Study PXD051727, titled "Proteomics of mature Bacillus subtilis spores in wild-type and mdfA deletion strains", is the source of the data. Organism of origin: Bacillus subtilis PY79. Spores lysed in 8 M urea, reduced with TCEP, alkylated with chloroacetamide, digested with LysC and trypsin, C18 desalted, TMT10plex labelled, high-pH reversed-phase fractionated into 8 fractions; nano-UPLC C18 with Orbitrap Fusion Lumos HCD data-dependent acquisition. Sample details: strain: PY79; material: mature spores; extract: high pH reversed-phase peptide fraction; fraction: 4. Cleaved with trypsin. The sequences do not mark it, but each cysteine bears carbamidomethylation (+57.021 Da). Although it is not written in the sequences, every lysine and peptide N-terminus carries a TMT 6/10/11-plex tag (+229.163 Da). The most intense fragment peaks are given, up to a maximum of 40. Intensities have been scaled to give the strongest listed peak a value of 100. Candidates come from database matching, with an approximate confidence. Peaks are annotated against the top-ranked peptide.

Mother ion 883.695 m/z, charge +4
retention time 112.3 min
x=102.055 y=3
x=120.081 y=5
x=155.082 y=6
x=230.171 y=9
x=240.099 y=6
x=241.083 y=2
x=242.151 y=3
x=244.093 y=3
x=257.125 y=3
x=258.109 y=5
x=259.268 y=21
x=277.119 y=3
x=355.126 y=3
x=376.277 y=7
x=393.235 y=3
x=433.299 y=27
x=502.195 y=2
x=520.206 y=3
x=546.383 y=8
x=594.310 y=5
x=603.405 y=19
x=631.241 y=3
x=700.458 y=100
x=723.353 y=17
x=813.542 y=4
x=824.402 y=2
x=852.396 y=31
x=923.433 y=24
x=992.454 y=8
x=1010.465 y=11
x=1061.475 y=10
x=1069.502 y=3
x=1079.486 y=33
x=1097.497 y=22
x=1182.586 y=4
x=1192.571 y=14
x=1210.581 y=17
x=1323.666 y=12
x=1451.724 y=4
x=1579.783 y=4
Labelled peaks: y1 = 376.277, y2 = 433.299, y3 = 546.383, y4 = 603.405, y5 = 700.458, y6 = 813.542, b1 = 393.235, b3 = 594.310, b4 = 723.353, b5 = 852.396, b6 = 923.433, b7 = 1010.465, b8 = 1097.497, b9 = 1210.581, b10 = 1323.666, b11 = 1451.724, b12 = 1579.783, b7-H2O = 992.454, b8-H2O = 1079.486, b9-H2O = 1192.571, a5 = 824.402, a8 = 1069.502, a9 = 1182.586, PG internal = 155.082, EQ-H2O internal = 240.099, IQ internal = 242.151, NE internal = 244.093, QQ internal = 257.125, EQ internal = 258.109, FE internal = 277.119, QFED internal = 520.206, immonium E = 102.055, immonium F = 120.081, intact tag = 230.171
Best candidate: YSNEEASSIIQQFEDQFSEQEIPGIGK
Match confidence: high, 99%
Also possible: none
Modified residues: only the fixed ones
Molecular formula: C150[13C]8H241N35[15N]2O54
Calculated monoisotopic mass: 3530.7459 Da
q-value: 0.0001
Observed mass: 3530.751 Da
Order not fixed by the main ion series: S2-N3, F13-E21